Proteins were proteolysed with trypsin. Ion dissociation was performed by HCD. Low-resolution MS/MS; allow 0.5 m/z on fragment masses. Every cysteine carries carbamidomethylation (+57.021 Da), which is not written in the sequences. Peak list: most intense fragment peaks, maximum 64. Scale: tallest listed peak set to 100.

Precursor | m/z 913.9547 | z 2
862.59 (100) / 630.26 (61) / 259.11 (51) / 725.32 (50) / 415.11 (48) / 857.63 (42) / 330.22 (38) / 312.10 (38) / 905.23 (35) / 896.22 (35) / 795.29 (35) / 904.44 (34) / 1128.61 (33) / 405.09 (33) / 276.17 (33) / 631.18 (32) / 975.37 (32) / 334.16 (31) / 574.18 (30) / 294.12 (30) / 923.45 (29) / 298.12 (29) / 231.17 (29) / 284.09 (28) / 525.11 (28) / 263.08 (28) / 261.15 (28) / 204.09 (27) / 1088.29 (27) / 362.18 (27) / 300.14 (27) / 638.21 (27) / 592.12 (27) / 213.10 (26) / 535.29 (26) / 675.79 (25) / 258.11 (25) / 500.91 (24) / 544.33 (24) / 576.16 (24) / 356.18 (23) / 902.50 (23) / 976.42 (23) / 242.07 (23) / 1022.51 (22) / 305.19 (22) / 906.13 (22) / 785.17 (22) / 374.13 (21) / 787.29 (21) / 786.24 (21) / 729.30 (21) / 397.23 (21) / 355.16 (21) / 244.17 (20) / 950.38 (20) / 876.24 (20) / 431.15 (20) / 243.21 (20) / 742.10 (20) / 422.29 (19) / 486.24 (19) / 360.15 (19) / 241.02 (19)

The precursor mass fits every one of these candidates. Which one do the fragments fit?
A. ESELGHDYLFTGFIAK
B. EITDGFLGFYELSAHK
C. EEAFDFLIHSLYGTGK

Option C. In terms of matched b and y ions, the counts are 3 for A, 4 for B and 15 for C.

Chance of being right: 0.99
Peak annotations:
ion	m/z
y2	204.09
a2	231.17
b2-H2O	241.02
b2	259.11
y3	305.19
b3-H2O	312.10
b3	330.22
y4	362.18
y5	525.11
b5-H2O	574.18
b5	592.12
y6	638.21
y12^2	675.79
y7	725.32
y14^2	785.17
y8	862.59
precursor-H2O^2	905.23
y9	975.37
y9 M+1	976.42